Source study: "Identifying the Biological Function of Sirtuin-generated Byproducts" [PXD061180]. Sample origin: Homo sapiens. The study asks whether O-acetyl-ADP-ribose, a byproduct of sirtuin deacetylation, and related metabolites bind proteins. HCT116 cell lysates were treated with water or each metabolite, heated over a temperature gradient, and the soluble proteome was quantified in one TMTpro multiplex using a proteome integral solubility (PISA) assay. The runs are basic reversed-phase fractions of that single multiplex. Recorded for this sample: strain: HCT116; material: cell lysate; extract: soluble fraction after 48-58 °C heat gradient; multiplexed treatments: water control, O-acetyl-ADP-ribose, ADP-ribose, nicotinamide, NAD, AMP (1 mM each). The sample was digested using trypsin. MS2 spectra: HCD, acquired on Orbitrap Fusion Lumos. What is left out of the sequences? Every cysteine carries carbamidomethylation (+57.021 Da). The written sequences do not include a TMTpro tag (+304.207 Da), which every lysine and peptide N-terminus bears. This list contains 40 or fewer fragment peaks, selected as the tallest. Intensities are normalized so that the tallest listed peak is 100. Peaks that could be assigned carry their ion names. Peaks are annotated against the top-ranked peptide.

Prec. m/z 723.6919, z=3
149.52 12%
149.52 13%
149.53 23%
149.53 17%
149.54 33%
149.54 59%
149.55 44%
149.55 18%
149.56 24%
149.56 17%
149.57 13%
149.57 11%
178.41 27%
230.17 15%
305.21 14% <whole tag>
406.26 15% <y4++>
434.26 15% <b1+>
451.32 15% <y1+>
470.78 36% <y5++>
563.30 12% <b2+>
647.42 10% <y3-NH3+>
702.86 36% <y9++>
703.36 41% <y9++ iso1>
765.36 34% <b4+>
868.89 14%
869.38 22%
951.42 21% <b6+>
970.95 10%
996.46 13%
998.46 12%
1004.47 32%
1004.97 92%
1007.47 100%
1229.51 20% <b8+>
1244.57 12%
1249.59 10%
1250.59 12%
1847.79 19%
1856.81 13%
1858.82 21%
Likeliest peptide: EESDGEYDEFGRK, probability 0.99
Chemical formula: C81[13C]14H143N19[15N]4O34 | Monoisotopic mass: 2168.0519 Da | Share of listed intensity explained: 28% | Backbone bonds with an ion: 7 of 12 | Taxon: Homo sapiens | Neutral mass: 2168.054 Da | Residues the ladder does not order: S3-D4, G5-E6, Y7-D8, F10-R12